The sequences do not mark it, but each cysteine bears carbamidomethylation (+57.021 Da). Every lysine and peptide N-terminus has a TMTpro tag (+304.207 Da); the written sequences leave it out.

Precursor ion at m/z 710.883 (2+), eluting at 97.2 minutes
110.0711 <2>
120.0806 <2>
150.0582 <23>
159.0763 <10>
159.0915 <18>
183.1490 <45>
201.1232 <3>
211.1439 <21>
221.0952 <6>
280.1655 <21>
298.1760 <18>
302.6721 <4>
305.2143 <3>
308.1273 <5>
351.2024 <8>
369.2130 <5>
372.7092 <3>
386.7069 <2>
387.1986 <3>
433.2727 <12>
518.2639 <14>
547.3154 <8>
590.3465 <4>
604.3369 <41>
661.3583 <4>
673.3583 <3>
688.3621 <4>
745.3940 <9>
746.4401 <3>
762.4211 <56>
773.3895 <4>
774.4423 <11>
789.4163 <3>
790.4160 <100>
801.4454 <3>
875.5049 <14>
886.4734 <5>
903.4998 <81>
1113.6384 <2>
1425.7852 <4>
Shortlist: {"QNGWLPISAM": "99%"}
Modified residues: only the fixed ones
Explained intensity: 88%
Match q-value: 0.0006
Species: Rattus norvegicus
Precursor neutral mass: 1419.751 Da
Labelled peaks: y1 = 150.06, internal-SA = 159.08, imm W = 159.09, internal-LP-28 = 183.15, internal-IS = 201.12, internal-LP = 211.14, y2 = 221.10, internal-PIS-18 = 280.17, internal-PIS = 298.18, tag ion = 305.21, y3 = 308.13, internal-PISA = 369.21, b1 = 433.27, y5 = 518.26, b2 = 547.32, b3 = 604.34, a4 = 762.42, b4-17 = 773.39, b4 = 790.42, a5 = 875.50, b5-17 = 886.47, b5 = 903.50, b7 = 1113.64

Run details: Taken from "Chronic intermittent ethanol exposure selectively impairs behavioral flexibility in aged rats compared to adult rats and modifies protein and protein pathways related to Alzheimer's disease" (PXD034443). Sampled organism(s): Rattus norvegicus. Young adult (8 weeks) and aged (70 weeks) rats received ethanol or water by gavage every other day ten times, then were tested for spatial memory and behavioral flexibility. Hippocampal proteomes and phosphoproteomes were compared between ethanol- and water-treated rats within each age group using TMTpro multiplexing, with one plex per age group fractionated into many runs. Recorded for this sample: material: hippocampus; time: aged (70 weeks old at start); tmt mix: ethanol gavage and water gavage rats; fraction: 11. Digested with trypsin. MS used: Q Exactive HF.